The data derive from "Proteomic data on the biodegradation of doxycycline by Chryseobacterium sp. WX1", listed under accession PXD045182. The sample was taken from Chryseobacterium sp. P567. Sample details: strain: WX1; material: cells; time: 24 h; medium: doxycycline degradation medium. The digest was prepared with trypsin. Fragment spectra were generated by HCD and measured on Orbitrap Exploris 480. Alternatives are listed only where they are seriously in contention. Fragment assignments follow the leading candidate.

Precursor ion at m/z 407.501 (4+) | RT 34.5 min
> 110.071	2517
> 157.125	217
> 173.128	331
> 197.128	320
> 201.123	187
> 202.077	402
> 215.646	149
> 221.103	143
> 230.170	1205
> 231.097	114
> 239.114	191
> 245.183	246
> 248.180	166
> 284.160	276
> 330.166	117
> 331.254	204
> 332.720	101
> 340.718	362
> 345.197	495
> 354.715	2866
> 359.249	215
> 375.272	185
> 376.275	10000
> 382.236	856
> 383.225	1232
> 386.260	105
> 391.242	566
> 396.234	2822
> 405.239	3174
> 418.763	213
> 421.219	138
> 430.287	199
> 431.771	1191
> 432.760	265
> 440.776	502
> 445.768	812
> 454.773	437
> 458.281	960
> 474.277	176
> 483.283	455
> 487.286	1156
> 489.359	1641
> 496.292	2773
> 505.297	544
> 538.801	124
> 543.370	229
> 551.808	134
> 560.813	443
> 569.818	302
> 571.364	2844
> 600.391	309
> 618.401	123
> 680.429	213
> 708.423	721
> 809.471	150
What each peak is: 376.275 is y1+, 405.239 is b5++, 354.715 is b4++, 571.364 is b3+, 396.234 is b5-H2O++, 496.292 is b7-H2O++, 110.071 is immonium H, 489.359 is y2+, 230.170 is tag ion, 458.281 is b2+, 445.768 is b6-H2O++, 708.423 is b4+, 505.297 is b7++, 345.197 is b1+, 560.813 is b8-H2O++, 454.773 is b6++, 173.128 is int(TV-CO), 600.391 is y3-H2O+, 569.818 is b8++, 245.183 is y2++, 543.370 is a3+, 359.249 is y1-NH3+, 680.429 is a4+, 430.287 is a2+, 239.114 is int(HT), 201.123 is int(TV), 809.471 is b5+, 221.103 is int(HT-H2O), 618.401 is y3+, 330.166 is int(VTE), 231.097 is int(TE)
Call: [TMT6plex]-DIIHTVTELK[TMT6plex] (0.99)
PTMs: a TMT 6/10/11-plex tag on the N-terminus and a TMT 6/10/11-plex tag on K10; Molecular formula: C68[13C]8H129N15[15N]2O21; Calculated monoisotopic mass: 1625.9758 Da; Intensity explained: 80%; Backbone bonds with an ion: 9 of 9; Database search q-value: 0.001; Neutral mass: 1625.975 Da; Order taken from the database: none